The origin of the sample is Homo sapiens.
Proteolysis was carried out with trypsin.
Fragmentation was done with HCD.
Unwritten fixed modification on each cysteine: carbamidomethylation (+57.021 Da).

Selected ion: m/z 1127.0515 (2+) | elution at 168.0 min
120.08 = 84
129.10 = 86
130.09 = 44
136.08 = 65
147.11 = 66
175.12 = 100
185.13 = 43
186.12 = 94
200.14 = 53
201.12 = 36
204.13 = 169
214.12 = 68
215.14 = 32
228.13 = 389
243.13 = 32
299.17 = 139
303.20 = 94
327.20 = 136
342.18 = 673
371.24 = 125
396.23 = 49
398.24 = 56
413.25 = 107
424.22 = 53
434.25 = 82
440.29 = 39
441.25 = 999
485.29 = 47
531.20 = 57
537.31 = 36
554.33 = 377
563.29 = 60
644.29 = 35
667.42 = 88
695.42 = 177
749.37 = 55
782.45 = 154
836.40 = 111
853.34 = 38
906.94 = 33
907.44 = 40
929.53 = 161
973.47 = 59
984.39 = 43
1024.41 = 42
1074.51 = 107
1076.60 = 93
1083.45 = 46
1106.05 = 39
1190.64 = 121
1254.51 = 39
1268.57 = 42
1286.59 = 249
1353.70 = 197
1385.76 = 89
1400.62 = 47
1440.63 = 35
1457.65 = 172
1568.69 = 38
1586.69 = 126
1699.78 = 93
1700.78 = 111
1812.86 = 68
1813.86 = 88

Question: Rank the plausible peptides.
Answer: [+43.0058]-AINVLLEGNPDTHSWEMVGK 99%

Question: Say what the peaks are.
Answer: 441.25 = b4 | 342.18 = b3 | 228.13 = b2 | 554.33 = b5 | 1286.59 = y11 | 1457.65 = y13 | 204.13 = y2 | 327.20 = int. INV | 1586.69 = y14 | 836.40 = y7 | 1700.78 = y15 13C | 1074.51 = y9 | 413.25 = a4 | 186.12 = y2-18 | 303.20 = y3 | 1699.78 = y15 | 1813.86 = y16 13C | 667.42 = b6 | 129.10 = y1-18 | 434.25 = y4 | 214.12 = int. NV | 1812.86 = y16 | 147.11 = y1 | 563.29 = y5 | 749.37 = y6 | 200.14 = a2 | 424.22 = b4-17 | 1400.62 = y12 | 130.09 = y1-17 | 1268.57 = y11-18 | 907.44 = y16^2 13C | 440.29 = int. INVL | 1568.69 = y14-18 | 537.31 = b5-17 | 1440.63 = y13-17 | 906.94 = y16^2 | 215.14 = int. LE-28 | 243.13 = int. LE

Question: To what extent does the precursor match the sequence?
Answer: Calculation gives m/z 1127.0521, hence an error of -0.5 ppm.